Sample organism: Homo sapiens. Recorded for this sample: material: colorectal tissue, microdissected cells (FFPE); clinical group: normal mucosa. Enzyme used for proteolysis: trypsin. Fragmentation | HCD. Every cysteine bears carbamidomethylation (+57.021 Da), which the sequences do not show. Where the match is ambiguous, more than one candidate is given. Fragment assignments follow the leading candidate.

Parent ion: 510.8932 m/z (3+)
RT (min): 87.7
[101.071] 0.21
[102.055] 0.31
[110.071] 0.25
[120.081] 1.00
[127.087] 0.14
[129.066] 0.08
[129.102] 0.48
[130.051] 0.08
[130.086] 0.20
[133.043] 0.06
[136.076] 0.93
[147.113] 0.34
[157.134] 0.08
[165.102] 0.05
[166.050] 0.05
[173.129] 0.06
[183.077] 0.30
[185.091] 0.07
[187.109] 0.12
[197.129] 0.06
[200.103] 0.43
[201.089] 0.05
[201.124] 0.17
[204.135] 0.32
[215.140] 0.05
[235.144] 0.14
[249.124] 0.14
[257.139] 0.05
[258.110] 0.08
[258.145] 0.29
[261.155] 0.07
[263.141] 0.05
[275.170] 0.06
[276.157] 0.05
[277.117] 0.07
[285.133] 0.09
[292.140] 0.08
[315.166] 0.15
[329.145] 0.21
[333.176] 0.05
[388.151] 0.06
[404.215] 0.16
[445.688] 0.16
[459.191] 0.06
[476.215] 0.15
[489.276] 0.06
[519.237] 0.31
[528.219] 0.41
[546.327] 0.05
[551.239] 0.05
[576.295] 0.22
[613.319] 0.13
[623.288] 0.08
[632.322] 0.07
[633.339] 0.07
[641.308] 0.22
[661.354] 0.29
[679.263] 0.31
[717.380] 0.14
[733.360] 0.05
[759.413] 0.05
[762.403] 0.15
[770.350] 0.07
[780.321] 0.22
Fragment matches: 120.08 (immonium F); 129.10 (y1-18); 200.10 (b2); 147.11 (y1); 204.14 (y2); 519.24 (y5); 102.06 (immonium E); 183.08 (b2-17); 780.32 (y7); 101.07 (immonium Q); 329.15 (b3); 130.09 (y1-17); 404.22 (y4); 445.69 (y8-18^2); 476.22 (b4); 315.17 (y3-18); 249.12 (internal-EF-28); 187.11 (y2-17); 623.29 (b5); 258.11 (internal-QE); 277.12 (internal-EF); 133.04 (immonium C(cam)); 459.19 (b4-17); 201.09 (internal-AE); 333.18 (y3)
Candidates, best first:
  AQEFFQTCDAEGK, 0.90
Formula: C65H95N17O24S; Monoisotopic mass: 1529.6457 Da; Error: +7.9 ppm; Protein match: EF-hand calcium-binding domain-containing protein 4B (CRACR2A, Q9BSW2); Location: 55-67; Precursor neutral mass: 1529.658 Da; Stretches of unproven order: A1-Q2, T7-C8